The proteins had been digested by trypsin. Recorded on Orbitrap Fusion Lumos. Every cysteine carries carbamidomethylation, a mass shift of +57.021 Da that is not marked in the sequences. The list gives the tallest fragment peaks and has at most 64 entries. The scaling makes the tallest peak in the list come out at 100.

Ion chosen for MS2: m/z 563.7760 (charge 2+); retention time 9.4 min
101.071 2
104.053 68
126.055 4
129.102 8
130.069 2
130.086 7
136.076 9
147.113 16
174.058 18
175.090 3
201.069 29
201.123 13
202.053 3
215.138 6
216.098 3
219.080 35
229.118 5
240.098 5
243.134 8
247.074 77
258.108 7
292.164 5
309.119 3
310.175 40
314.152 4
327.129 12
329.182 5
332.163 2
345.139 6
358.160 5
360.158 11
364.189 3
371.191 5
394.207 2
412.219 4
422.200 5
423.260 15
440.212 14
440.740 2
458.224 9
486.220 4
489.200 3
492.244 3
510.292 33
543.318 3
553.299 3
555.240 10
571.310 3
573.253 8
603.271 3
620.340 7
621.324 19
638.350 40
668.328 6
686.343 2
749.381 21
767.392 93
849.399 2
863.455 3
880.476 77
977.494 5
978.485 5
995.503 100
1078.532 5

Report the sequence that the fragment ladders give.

The precursor's neutral mass is 1125.537 Da, given m/z 563.7760 and charge 2+.

y series, C-terminal end first, starting from the mass of water plus a proton (19.018):
y1 147.113: +128.095 = K
y2 310.175: +163.062 = Y
y3 423.260: +113.085 = L/I
y4 510.292: +87.032 = S
y5 638.350: +128.058 = Q
y6 767.392: +129.042 = E
y7 880.476: +113.084 = L/I
y8 995.503: +115.027 = D
From the final y ion to the whole peptide (MH+): 131.04 = M

Series: b; read from: N-terminus; start: a proton (1.007):
b2 247.074: +246.067 = maybe D + M; order not shown
b3 360.158: +113.084 = L/I
b4 489.200: +129.042 = E

MDIEQSLYK, calculated mass 1125.538 Da, is the peptide that was matched. The ladders do not distinguish L from I.

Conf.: very high
Assigned peaks:
* 995.503 = y8
* 767.392 = y6
* 880.476 = y7
* 247.074 = b2
* 104.053 = imm(M)
* 638.350 = y5
* 310.175 = y2
* 219.080 = a2
* 510.292 = y4
* 749.381 = y6-H2O
* 621.324 = y5-NH3
* 147.113 = y1
* 423.260 = y3
* 201.123 = int. SL
* 327.129 = int. EQS-H2O
* 360.158 = b3
* 458.224 = int. IEQS
* 136.076 = imm(Y)
* 243.134 = int. IE
* 129.102 = y1-H2O
* 258.108 = int. EQ
* 130.086 = y1-NH3
* 620.340 = y5-H2O
* 345.139 = int. EQS
* 215.138 = int. IE-CO
* 978.485 = y8-NH3
* 240.098 = int. EQ-H2O
* 977.494 = y8-H2O
* 292.164 = y2-H2O
* 371.191 = int. IEQ
* 329.182 = int. QSL
* 229.118 = int. DI
* 358.160 = int. DIE
* 486.220 = int. DIEQ
* 489.200 = b4
* 216.098 = int. QS
* 492.244 = int. QSLY
* 863.455 = y7-NH3
* 364.189 = int. SLY
* 332.163 = a3
* 101.071 = imm(Q)
* 440.740 = y7++